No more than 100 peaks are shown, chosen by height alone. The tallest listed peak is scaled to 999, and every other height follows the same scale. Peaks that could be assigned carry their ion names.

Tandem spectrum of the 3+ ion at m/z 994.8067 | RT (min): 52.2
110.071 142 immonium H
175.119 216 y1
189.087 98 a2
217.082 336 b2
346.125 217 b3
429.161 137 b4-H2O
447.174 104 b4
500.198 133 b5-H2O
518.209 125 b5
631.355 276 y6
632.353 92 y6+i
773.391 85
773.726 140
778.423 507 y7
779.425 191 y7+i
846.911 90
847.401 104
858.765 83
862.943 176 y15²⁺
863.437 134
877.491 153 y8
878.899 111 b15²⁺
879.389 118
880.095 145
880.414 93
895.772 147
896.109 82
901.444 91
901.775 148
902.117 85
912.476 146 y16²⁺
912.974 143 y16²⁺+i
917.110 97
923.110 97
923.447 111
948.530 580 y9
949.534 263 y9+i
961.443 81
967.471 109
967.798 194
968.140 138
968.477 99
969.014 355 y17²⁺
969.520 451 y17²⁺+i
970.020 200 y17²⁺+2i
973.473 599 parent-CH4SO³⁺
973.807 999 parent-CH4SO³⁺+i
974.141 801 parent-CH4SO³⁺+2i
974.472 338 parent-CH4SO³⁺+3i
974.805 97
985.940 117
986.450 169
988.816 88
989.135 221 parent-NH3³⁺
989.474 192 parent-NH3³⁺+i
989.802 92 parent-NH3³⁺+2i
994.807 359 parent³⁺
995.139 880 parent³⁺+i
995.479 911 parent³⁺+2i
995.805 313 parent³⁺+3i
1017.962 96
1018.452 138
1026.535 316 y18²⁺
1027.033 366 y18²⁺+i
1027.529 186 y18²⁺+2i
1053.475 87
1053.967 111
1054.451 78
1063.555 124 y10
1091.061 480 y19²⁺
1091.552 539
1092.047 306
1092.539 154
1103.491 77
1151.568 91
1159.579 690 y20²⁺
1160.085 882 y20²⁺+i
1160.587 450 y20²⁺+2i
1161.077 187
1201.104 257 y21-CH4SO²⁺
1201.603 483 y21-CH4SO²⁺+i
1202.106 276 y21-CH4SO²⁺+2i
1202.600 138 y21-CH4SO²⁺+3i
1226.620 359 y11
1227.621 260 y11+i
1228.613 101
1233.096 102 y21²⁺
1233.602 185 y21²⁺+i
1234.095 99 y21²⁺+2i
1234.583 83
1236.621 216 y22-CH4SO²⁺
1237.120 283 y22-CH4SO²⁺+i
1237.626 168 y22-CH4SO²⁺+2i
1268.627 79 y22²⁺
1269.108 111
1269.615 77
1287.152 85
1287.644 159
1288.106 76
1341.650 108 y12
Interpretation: TDETAM(ox)HEDLVNRLDYDAVFGTALNR
ID confidence: 90%
Modifications: oxidation on M6 | Elemental formula: C126H196N36O46S | Theoretical neutral mass: 2981.3825 Da | Mass error: +5.3 ppm | Backbone bonds with an ion: 18 of 25 | Observed mass: 2981.398 Da | Order taken from the database: T1-D2, N12-L14, G21-N25

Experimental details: The proteins underwent trypsin digestion. Frag. method: HCD.